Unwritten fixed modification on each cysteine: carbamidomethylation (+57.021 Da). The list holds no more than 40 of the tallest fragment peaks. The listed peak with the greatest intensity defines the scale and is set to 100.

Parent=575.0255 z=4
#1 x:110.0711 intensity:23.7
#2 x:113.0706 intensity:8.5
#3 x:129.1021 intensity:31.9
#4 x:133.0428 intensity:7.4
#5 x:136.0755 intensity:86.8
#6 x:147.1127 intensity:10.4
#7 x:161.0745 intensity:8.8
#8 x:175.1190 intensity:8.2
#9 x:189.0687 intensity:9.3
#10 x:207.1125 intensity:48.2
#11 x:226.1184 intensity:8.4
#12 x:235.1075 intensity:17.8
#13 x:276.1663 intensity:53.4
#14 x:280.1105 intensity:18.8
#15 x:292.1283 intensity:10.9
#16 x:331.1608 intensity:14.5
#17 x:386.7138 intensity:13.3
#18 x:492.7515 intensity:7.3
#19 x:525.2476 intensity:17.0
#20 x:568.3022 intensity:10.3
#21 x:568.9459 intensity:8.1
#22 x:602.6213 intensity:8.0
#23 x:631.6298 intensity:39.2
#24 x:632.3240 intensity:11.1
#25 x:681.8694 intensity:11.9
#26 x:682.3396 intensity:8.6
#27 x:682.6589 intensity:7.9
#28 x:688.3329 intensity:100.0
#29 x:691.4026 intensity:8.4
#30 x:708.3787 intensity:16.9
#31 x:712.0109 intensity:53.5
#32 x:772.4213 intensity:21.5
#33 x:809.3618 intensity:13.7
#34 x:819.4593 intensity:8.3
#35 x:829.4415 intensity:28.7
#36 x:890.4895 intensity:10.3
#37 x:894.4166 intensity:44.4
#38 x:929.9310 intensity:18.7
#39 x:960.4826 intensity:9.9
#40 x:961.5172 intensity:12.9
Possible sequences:
1. YAGLSTCFRQEVGSHGRDTR (high, 90%)
Chemical formula: C95H149N33O32S
Calculated mass: 2296.0767 Da
Bond coverage: 8 of 19
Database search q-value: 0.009
Precursor neutral mass: 2296.073 Da
Residues the ladder does not order: T6-E11, V12-D18
Assignments:
m/z 110.0711: immonium H
m/z 133.0428: immonium C(cam)
m/z 136.0755: immonium Y
m/z 175.1190: y1
m/z 207.1125: a2
m/z 235.1075: b2
m/z 276.1663: y2
m/z 292.1283: b3
m/z 492.7515: y9++
m/z 602.6213: y15+++
m/z 631.6298: y16+++
m/z 688.3329: y18+++
m/z 712.0109: y19+++
m/z 894.4166: y15-H2O++

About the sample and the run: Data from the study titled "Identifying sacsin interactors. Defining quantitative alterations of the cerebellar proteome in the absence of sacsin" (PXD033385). The study's record names Homo sapiens and Mus musculus. Conditions of this sample: strain: C57BL/6; material: cerebellum; genotype: wild type; extract: whole tissue lysate (8 M urea); method: Orbitrap Exploris 480. Proteins were cut into peptides with trypsin. Fragmentation method: HCD.